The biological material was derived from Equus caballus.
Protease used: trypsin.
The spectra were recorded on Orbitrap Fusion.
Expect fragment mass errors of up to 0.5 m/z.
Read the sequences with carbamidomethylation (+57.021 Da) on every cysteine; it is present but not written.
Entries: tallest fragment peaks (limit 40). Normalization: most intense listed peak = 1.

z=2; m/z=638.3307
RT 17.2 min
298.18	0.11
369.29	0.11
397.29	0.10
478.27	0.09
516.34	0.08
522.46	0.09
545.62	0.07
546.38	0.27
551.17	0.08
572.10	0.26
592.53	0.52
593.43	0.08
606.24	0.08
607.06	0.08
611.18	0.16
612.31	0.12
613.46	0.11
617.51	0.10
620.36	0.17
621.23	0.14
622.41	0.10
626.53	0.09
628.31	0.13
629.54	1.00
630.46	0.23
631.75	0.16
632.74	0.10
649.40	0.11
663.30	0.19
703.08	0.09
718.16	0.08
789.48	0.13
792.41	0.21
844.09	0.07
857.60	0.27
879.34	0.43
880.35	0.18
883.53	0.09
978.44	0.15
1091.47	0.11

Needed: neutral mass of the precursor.
1274.647 Da = 2 × (m/z − 1.00728).

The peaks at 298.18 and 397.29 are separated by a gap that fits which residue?
Gap: 99.11 | Match: valine (V) | Residue mass: 99.07

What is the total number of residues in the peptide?
The peptide is 12 residues long.

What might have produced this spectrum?
IALVSEANSESR, confident

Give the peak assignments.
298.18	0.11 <b3>
369.29	0.11 <a4>
397.29	0.10 <b4>
478.27	0.09 <y4>
516.34	0.08 <?>
522.46	0.09 <?>
545.62	0.07 <?>
546.38	0.27 <y10++>
551.17	0.08 <?>
572.10	0.26 <?>
592.53	0.52 <?>
593.43	0.08 <?>
606.24	0.08 <?>
607.06	0.08 <?>
611.18	0.16 <?>
612.31	0.12 <?>
613.46	0.11 <?>
617.51	0.10 <?>
620.36	0.17 <?>
621.23	0.14 <?>
622.41	0.10 <?>
626.53	0.09 <?>
628.31	0.13 <?>
629.54	1.00 <p-H2O++>
630.46	0.23 <?>
631.75	0.16 <?>
632.74	0.10 <?>
649.40	0.11 <?>
663.30	0.19 <y6>
703.08	0.09 <?>
718.16	0.08 <?>
789.48	0.13 <?>
792.41	0.21 <y7>
844.09	0.07 <?>
857.60	0.27 <?>
879.34	0.43 <y8>
880.35	0.18 <y8 isotope>
883.53	0.09 <?>
978.44	0.15 <y9>
1091.47	0.11 <y10>